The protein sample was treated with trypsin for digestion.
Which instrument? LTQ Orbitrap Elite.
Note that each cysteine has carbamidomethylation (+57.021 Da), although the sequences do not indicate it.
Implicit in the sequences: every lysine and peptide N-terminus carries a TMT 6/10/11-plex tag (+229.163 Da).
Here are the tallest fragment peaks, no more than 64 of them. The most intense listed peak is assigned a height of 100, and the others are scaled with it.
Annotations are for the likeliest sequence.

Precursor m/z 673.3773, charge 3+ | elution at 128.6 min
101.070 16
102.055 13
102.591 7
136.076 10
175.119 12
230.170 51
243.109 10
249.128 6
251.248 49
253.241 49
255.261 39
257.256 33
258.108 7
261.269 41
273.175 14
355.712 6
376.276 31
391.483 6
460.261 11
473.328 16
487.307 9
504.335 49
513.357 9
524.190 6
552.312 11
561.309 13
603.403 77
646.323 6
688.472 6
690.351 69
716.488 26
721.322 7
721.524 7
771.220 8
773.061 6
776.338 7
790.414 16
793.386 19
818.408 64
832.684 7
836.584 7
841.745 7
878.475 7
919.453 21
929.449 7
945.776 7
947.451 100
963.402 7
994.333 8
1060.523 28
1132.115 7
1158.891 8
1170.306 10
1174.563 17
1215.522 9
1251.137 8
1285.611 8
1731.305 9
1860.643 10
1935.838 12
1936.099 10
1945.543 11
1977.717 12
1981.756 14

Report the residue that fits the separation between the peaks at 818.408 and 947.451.
The gap amounts to 129.043; the matching residue is glutamate (E) at residue mass 129.043.

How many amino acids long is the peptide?
Its length is 13 residues.

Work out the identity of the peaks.
y1	376.276
y2	504.335
y3	603.403
y4	716.488
b2	460.261
b3	561.309
b4	690.351
b5	818.408
b6	947.451
y2-NH3	487.307
b6-H2O	929.449
b9-NH3	1285.611
a5	790.414
a6	919.453
NQ internal	243.109
EQ internal	258.108
Imm-Q	101.070
Imm-E	102.055
intact tag	230.170

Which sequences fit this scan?
- TETEQELNQIVQK, 99%

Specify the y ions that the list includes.
y1, y2, y3 and y4.